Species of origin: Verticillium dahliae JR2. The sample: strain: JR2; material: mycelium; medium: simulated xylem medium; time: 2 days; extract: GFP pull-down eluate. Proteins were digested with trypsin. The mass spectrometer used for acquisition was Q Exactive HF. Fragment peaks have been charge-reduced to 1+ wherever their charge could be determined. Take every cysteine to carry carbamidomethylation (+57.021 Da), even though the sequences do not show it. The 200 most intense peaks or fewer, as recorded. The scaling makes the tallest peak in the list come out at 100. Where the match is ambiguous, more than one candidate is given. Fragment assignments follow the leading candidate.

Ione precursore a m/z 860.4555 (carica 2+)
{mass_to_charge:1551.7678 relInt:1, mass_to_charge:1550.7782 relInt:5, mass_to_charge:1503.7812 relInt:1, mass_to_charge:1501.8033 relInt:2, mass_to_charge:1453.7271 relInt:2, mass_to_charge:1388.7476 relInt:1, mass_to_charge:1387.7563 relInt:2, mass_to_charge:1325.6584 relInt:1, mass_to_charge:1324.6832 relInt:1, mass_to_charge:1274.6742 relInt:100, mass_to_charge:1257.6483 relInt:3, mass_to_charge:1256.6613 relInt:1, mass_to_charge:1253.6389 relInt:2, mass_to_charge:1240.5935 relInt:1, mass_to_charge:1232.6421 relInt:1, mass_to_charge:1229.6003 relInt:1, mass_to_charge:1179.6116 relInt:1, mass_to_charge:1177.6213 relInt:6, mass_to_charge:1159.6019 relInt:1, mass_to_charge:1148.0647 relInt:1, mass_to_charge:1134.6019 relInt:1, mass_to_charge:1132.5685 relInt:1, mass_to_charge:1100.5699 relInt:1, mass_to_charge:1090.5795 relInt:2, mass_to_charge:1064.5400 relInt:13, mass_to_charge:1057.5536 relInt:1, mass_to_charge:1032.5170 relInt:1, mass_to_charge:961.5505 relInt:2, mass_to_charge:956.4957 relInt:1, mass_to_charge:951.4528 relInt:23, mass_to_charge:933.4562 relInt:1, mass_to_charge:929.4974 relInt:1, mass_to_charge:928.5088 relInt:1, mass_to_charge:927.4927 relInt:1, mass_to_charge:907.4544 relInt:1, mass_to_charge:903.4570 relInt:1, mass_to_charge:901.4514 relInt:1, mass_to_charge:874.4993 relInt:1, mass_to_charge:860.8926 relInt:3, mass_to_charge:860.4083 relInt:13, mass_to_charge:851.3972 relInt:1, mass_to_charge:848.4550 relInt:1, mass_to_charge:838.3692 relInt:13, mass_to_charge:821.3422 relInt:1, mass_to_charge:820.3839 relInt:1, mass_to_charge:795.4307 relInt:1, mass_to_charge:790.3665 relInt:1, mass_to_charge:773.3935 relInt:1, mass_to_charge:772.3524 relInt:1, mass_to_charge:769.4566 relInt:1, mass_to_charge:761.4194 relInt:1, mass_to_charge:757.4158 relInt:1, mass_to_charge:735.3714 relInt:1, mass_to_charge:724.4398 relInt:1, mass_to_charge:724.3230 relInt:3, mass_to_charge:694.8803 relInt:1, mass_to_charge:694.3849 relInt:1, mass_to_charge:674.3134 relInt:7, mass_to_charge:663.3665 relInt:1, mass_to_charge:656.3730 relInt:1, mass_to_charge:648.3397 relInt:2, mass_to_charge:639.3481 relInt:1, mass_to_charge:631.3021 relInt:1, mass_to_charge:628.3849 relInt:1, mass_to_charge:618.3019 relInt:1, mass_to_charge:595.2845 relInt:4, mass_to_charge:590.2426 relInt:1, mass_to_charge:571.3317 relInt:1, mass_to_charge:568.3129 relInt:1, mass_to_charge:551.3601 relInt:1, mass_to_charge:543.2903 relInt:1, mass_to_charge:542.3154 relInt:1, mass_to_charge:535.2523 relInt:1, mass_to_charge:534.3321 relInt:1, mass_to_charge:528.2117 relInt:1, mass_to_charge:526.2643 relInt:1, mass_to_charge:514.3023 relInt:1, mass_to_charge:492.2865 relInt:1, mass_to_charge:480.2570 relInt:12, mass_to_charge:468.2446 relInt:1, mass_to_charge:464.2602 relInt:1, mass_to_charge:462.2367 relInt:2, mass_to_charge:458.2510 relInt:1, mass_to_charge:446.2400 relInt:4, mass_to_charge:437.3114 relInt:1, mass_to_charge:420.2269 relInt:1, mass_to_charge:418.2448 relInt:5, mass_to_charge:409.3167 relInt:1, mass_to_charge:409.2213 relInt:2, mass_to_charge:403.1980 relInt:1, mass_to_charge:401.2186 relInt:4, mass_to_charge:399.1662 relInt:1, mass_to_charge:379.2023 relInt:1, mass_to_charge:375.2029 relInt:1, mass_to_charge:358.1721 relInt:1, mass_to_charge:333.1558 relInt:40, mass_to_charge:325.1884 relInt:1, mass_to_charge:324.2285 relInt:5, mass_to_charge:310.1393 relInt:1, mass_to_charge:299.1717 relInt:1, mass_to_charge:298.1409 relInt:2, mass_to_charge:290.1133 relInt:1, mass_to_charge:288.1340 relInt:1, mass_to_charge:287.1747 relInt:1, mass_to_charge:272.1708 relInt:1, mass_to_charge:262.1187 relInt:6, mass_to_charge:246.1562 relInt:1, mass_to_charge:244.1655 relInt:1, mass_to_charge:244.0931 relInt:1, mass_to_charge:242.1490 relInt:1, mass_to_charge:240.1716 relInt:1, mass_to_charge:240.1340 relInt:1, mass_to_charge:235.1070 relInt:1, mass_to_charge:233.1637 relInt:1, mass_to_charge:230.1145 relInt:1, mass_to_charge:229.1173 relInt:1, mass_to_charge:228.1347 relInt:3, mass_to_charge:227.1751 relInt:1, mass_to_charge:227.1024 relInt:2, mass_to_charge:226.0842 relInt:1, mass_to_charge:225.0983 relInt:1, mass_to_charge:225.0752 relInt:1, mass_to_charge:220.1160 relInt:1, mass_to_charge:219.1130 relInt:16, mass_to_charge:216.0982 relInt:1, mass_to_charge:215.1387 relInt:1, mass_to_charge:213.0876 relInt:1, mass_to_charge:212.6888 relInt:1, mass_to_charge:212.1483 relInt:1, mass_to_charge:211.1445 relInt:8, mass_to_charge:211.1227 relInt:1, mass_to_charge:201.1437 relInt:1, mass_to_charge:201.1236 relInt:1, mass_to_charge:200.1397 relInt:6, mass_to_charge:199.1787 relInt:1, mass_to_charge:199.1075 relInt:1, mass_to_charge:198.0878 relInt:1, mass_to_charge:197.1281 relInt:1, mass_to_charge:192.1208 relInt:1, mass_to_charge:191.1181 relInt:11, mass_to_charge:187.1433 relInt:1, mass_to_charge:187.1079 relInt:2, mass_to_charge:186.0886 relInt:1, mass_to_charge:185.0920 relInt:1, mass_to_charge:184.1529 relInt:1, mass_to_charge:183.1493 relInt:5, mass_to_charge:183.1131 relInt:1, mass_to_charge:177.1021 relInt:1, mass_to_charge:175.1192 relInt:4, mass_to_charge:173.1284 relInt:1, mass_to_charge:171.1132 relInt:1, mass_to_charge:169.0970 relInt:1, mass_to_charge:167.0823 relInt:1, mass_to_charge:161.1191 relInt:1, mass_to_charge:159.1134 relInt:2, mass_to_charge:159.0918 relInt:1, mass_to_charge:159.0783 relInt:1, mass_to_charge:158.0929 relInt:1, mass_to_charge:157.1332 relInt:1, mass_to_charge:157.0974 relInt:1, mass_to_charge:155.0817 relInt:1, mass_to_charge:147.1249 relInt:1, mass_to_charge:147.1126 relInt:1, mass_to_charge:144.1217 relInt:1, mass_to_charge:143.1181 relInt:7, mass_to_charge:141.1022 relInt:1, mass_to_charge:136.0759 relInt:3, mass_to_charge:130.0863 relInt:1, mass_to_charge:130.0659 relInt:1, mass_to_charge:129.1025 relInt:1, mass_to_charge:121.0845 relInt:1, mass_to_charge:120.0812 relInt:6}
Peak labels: y1 +R = 175.12, y2 +A = 246.16, y3 +Y = 409.22, y4 +A = 480.26, y5 +D = 595.28, y6 +E = 724.32, y7 +N = 838.37, y8 +L = 951.45, y9 +I = 1064.54, y10 +L = 1177.62, y11 +P = 1274.67, y12 +L = 1387.76, y12++ = 694.38, y13 +N = 1501.80, b2 +AF = 219.11, b3 +N = 333.16, b4 +L = 446.24, b5 +P = 543.29, b6 +L = 656.37, b7 +I = 769.46, y1-NH3 = 158.09, y7-NH3 = 821.34, y10-H2O = 1159.60, y11-H2O = 1256.66, y11-NH3 = 1257.65, b5-NH3 = 526.26, b6-NH3 = 639.35, a2 = 191.12, a4 = 418.24, a6 = 628.38, LP-CO internal = 183.15, LI-CO internal = 199.18, NL-CO internal = 200.14, LP internal = 211.14, NE-CO internal = 216.10, NE-H2O internal = 226.08, LI internal = 227.18, NL internal = 228.13, AY internal = 235.11, NE internal = 244.09, FN internal = 262.12, LPL internal = 324.23, NLP internal = 325.19, FNL internal = 375.20, LPLI internal = 437.31, immonium F = 120.08, immonium Y = 136.08, immonium F iso1 = 121.08, LP-CO internal iso1 = 184.15, a2 iso1 = 192.12, NL-CO internal iso1 = 201.14, LP internal iso1 = 212.15, b2 iso1 = 220.12, y12++ iso1 = 694.88
Leading candidate: AFNLPLILNEDAYAR
P(correct): 0.99
Modifications: none; Monoisotopic mass: 1718.8992 Da; Error: -1.6 ppm; Bond coverage: 13 of 14; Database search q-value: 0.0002; Measured neutral mass: 1718.896 Da